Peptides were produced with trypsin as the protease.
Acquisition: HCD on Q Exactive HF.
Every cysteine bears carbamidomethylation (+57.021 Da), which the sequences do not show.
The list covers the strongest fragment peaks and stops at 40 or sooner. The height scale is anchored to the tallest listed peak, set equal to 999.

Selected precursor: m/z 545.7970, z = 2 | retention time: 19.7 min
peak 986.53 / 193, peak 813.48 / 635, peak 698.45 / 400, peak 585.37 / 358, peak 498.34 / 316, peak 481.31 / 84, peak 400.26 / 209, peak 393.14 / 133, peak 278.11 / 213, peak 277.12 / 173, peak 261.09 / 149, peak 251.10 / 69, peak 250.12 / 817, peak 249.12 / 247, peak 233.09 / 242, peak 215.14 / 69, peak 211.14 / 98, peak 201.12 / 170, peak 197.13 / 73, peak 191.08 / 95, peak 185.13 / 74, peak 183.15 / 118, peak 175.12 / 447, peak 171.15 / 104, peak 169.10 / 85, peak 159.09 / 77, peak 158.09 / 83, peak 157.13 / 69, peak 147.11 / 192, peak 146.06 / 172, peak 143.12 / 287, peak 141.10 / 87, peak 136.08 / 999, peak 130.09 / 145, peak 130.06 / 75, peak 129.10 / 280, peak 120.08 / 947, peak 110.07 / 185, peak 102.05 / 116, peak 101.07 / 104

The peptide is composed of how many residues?
The peptide has 9 residues.

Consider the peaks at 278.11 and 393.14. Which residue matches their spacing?
The separation is 115.03, consistent with aspartate (D) at residue mass 115.03.

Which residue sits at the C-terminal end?
Arginine (R).

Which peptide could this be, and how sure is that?
NYDLSPLLR
Posterior probability: 0.99
Next best: none close

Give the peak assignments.
136.08 -> Y immonium, 250.12 -> a2, 813.48 -> y7, 175.12 -> y1, 698.45 -> y6, 585.37 -> y5, 498.34 -> y4, 278.11 -> b2, 201.12 -> int. LS, 261.09 -> b2-NH3, 393.14 -> b3, 183.15 -> int. PL-CO, 211.14 -> int. PL, 481.31 -> y4-NH3, 158.09 -> y1-NH3

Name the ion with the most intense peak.
m/z 136.08 represents Y immonium, namely the immonium ion of tyrosine.